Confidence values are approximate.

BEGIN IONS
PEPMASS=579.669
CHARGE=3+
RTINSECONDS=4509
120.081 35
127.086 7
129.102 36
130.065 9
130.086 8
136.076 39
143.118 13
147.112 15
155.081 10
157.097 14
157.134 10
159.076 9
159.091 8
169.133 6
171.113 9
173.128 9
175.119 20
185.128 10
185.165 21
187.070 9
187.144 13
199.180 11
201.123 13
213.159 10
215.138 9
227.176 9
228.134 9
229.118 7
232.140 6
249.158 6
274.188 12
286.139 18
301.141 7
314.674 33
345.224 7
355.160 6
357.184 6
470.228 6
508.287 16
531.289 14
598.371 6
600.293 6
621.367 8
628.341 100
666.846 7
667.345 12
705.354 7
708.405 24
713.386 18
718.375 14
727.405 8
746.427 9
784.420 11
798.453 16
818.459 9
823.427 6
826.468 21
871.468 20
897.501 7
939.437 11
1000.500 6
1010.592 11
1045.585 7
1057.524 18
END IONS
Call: LIKENDIIAVPGAEVR
Chance of being right: 0.99
Molecular formula: C77H133N21O24; Monoisotopic mass: 1735.9832 Da; Matched intensity: 32%; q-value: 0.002; Stretches of unproven order: K3-D6, G12-E14
Fragment ions: 175.12 (y1), 274.19 (y2), 531.29 (y5), 628.34 (y6), 314.67 (y6++), 727.41 (y7), 798.45 (y8), 227.18 (b2), 713.39 (b6), 826.47 (b7), 1010.59 (b9), 169.13 (b3-H2O++), 199.18 (a2), 355.16 (int(PGAE))

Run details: Proteolytic enzyme: trypsin.